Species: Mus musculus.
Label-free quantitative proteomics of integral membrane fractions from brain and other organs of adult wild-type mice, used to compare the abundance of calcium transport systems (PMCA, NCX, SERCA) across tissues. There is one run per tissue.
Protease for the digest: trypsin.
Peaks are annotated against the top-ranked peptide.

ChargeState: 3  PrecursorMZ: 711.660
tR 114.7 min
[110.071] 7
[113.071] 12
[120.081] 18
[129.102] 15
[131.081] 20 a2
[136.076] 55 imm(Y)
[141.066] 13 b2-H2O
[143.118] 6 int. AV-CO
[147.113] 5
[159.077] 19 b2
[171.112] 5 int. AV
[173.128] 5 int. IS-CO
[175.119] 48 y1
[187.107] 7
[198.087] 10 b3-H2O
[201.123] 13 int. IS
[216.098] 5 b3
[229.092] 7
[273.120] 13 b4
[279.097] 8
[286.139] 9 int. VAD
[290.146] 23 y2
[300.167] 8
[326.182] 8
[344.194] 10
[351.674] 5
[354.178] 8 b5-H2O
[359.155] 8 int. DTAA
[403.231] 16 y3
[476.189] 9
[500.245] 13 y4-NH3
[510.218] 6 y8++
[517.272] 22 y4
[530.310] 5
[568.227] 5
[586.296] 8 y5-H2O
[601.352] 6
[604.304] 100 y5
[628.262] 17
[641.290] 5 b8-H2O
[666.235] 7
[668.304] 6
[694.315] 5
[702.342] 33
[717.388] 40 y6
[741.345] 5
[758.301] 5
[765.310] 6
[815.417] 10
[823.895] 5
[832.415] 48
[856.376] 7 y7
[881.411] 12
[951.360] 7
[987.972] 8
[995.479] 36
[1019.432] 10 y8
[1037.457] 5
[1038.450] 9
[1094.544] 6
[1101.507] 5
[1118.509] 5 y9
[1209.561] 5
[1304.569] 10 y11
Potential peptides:
1) GTGGVDTAAVADVYDISNIDR and an aluminium ion in place of three protons (+23.958 Da), position not fixed by the fragments (90%)
Precursor neutral mass: 2131.958 Da